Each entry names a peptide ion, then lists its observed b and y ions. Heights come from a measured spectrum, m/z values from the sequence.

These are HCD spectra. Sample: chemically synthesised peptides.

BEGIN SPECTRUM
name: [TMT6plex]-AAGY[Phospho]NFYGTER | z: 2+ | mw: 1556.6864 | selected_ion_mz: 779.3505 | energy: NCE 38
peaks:
[175.12, 100] [y1],
[301.21, 83] [b1],
[304.16, 18] [y2],
[372.24, 36] [b2],
[405.21, 13] [y3],
[429.27, 24] [b3],
[462.23, 41] [y4],
[625.29, 26] [y5],
[672.30, 23] [b4],
[772.36, 15] [y6],
[786.34, 64] [b5],
[886.41, 8] [y7],
[933.41, 54] [b6],
[1096.47, 24] [b7],
[1129.44, 6] [y8],
[1153.49, 18] [b8],
[1186.46, 21] [y9],
[1257.49, 29] [y10]
END SPECTRUM

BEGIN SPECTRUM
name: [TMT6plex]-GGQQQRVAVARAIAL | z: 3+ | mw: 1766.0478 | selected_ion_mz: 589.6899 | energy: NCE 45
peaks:
[132.10, 47] [y1],
[203.14, 37] [y2],
[287.19, 23] [b1],
[316.22, 16] [y3],
[344.21, 82] [b2],
[442.75, 35] [b6++],
[472.27, 100] [b3],
[492.28, 21] [b7++],
[527.80, 80] [b8++],
[543.36, 7] [y5],
[577.34, 57] [b9++],
[600.33, 39] [b4],
[612.85, 46] [b10++],
[614.40, 16] [y6],
[690.90, 3] [b11++],
[713.47, 16] [y7],
[726.42, 2] [b12++],
[728.39, 15] [b5],
[784.50, 38] [y8],
[883.57, 27] [y9],
[1224.70, 3] [b10]
END SPECTRUM

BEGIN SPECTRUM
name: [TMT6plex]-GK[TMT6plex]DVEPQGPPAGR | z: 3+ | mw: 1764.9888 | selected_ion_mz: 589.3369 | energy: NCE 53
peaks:
[175.12, 30] [y1],
[232.14, 7] [y2],
[249.15, 1] [y5++],
[287.19, 7] [b1],
[303.18, 4] [y3],
[322.73, 3] [b2++],
[380.24, 100] [b3++],
[400.23, 14] [y4],
[429.78, 16] [b4++],
[494.30, 32] [b5++],
[497.28, 16] [y5],
[542.82, 5] [b6++],
[554.30, 17] [y6],
[606.85, 5] [b7++],
[635.36, 2] [b8++],
[644.45, 2] [b2],
[682.36, 4] [y7],
[759.48, 12] [b3],
[779.42, 21] [y8],
[858.54, 1] [b4],
[987.59, 2] [b5],
[1007.53, 4] [y10]
END SPECTRUM

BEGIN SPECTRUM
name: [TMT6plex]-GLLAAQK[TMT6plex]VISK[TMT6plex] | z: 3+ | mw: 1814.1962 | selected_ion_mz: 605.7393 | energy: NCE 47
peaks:
[287.19, 69] [b1],
[376.28, 39] [y1],
[400.28, 100] [b2],
[463.31, 67] [y2],
[513.36, 85] [b3],
[516.86, 3] [y5++],
[570.88, 33] [b7++],
[576.39, 42] [y3],
[584.40, 81] [b4],
[616.41, 6] [y7++],
[620.41, 13] [b8++],
[651.93, 7] [y8++],
[655.43, 46] [b5],
[675.46, 27] [y4],
[676.96, 5] [b9++],
[708.47, 3] [y9++],
[783.49, 34] [b6]
END SPECTRUM

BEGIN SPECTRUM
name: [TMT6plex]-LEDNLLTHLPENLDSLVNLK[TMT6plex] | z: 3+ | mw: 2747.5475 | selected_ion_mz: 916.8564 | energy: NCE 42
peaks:
[343.25, 27] [b1],
[376.28, 87] [y1],
[472.30, 20] [b2],
[489.36, 41] [y2],
[583.32, 17] [b8++],
[587.32, 64] [b3],
[603.40, 66] [y3],
[639.87, 5] [b9++],
[701.37, 99] [b4],
[702.47, 29] [y4],
[809.94, 1] [b12++],
[814.45, 100] [b5],
[902.59, 17] [y6],
[923.99, 1] [b14++],
[927.53, 57] [b6],
[1017.61, 10] [y7],
[1028.58, 50] [b7],
[1130.70, 3] [y8],
[1165.64, 7] [b8],
[1244.74, 3] [y9],
[1278.73, 2] [b9],
[1373.78, 1] [y10],
[1470.84, 5] [y11]
END SPECTRUM